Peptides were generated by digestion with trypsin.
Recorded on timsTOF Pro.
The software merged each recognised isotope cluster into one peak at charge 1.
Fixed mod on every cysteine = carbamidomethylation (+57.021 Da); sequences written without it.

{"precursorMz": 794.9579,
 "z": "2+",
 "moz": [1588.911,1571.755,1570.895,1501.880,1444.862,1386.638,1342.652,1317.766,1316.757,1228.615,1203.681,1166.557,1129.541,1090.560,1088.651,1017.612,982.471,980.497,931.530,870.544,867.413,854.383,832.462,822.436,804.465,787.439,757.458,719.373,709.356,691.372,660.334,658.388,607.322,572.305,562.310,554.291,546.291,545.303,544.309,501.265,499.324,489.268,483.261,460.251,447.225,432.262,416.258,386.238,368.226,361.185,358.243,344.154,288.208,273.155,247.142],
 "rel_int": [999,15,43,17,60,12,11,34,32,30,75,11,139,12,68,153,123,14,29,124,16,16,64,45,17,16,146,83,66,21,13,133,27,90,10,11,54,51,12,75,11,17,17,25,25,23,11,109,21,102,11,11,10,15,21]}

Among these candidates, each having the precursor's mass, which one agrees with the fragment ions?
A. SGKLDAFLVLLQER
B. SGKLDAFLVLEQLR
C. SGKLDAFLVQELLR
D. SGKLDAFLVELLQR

Candidate B. b and y ions matched: 17 for A, 19 for B, 17 for C and 17 for D.

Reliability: 99%
Assignments: 1588.91 (parent); 1017.61 (y8); 757.46 (y6); 658.39 (y5); 870.54 (y7); 386.24 (b4); 572.31 (b6); 719.37 (b7); 501.27 (b5); 1203.68 (y10); 1088.65 (y9); 832.46 (b8); 1444.86 (y12); 545.30 (y4); 1317.77 (y11 13C); 1316.76 (y11); 931.53 (b9); 447.23 (internal LDAF); 368.23 (b4-H2O); 483.26 (b5-H2O); 804.47 (a8); 1501.88 (y13); 273.16 (b3); 544.31 (a6); 554.29 (b6-H2O); 358.24 (a4); 416.26 (y3); 288.21 (y2)